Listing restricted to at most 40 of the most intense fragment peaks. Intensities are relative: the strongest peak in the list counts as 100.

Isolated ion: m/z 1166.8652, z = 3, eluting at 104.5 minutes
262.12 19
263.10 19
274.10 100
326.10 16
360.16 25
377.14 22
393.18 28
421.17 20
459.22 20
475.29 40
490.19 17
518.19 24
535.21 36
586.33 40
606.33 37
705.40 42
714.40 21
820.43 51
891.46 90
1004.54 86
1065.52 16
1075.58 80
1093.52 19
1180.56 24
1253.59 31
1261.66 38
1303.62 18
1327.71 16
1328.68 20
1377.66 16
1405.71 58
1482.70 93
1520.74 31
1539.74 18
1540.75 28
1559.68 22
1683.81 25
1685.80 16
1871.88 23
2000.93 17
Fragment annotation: b3+ (274.10); y26++ (1482.70); y8+ (891.46); y9+ (1004.54); y10+ (1075.58); y13+ (1405.71); y7+ (820.43); y6+ (705.40); y4+ (475.29); y11+ (1261.66); y5+ (606.33); b5+ (535.21); y22++ (1253.59); y14+ (1520.74); a4+ (393.18); y15+ (1683.81); internal PDF (360.16); b5-NH3+ (518.19); y17+ (1871.88); internal DFN (377.14); internal PDFV (459.22); b4+ (421.17); internal FN (262.12); internal DF (263.10); y18+ (2000.93)
Peptide call: SADFNPDFVFTEKEGMYDGSWALADVMSQLK
Match probability: 0.99
Modified residues: none
Molecular formula: C157H228N36O51S2
Monoisotopic mass: 3497.5796 Da
Explained intensity: 78%
Cleavages seen: 17 of 30
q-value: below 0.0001
From protein: Probable ATP-dependent RNA helicase DDX27 (Ddx27, Q921N6)
Observed mass: 3497.574 Da

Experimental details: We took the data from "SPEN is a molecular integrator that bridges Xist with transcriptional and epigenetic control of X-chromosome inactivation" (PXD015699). Sample origin: Mus musculus. Experimental condition: material: nuclear extract; extract: GFP-trap immunoprecipitate. Protease for the digest: trypsin. The measurements used Q Exactive HF-X as the mass spectrometer and HCD for fragmentation.